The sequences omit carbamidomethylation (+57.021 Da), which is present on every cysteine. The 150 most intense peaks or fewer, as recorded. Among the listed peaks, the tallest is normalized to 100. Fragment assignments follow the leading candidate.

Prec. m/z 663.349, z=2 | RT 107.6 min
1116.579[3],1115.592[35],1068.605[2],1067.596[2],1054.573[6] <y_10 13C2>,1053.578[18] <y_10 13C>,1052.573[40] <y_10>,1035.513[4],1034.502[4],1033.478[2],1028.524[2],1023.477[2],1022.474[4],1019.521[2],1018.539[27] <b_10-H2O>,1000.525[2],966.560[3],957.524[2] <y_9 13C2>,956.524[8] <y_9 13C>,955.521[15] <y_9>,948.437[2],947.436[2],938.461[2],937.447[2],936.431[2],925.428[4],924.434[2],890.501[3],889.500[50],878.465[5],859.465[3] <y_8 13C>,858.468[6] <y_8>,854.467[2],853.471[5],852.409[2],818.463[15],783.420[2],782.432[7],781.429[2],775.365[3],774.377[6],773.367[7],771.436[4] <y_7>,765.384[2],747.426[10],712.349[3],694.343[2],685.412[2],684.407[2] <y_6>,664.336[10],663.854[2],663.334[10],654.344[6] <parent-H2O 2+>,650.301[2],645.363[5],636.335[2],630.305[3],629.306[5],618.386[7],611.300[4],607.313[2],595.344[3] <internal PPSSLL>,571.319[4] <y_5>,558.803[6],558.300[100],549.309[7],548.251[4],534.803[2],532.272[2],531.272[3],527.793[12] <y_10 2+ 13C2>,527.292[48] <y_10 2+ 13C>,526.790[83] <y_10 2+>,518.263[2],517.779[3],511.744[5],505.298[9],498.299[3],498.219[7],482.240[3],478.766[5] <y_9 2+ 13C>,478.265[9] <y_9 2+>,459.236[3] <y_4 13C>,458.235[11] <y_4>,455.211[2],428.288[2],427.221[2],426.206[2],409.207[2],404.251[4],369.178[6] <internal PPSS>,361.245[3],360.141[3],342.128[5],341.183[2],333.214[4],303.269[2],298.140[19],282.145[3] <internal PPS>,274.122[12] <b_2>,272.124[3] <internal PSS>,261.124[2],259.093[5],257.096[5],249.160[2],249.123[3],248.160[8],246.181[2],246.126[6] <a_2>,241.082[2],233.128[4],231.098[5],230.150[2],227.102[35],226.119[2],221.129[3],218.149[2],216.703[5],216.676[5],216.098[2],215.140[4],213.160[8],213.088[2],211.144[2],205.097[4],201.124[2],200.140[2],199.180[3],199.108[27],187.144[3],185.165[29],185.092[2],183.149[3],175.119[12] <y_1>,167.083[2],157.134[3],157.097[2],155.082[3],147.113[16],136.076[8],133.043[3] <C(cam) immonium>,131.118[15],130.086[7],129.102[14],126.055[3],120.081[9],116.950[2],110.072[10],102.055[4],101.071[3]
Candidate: ICPPSSLLPADR
Posterior probability: 0.99
Modified residues: only the fixed ones | Explained intensity: 32% | Cleavages seen: 8 of 11 | Species: Homo sapiens | Precursor neutral mass: 1324.683 Da | Order not fixed by the main ion series: I1-C2, P9-D11
Likely interfering peptide: GTSHVFPINPYGGQPCVR/3 at m/z 662.66, with y_4 531.272, b_6 629.306, y_7 773.367, y_8 936.431

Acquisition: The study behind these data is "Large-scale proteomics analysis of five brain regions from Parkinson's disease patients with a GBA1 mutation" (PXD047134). Source species: Homo sapiens. Recorded for this sample: material: brain tissue; clinical group: idiopathic Parkinson's disease. The proteins had been digested by trypsin. MS/MS on Q Exactive HF, fragmentation by HCD.